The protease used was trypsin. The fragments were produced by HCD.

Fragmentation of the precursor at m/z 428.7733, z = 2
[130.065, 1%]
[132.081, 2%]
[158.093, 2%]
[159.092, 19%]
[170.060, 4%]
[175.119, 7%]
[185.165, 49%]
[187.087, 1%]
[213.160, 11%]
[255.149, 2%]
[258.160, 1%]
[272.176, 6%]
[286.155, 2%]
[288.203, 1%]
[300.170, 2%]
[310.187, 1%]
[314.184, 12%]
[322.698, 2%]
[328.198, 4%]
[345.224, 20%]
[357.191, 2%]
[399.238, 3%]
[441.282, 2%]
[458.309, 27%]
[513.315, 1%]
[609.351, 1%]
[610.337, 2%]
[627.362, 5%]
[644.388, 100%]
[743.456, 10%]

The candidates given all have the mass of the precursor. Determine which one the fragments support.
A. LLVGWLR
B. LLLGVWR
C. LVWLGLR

C. Match counts for b and y ions: 3 for A, 2 for B and 9 for C.

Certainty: 0.99
Assigned peaks: 158.093 [y1-NH3], 159.092 [immonium W], 175.119 [y1], 185.165 [a2], 213.160 [b2], 258.160 [int VW-CO], 272.176 [int WL-CO], 286.155 [int VW], 288.203 [y2], 300.170 [int WL], 314.184 [y5-NH3^2], 322.698 [y5^2], 328.198 [y3-NH3], 345.224 [y3], 357.191 [int WLG], 399.238 [b3], 441.282 [y4-NH3], 458.309 [y4], 627.362 [y5-NH3], 644.388 [y5], 743.456 [y6]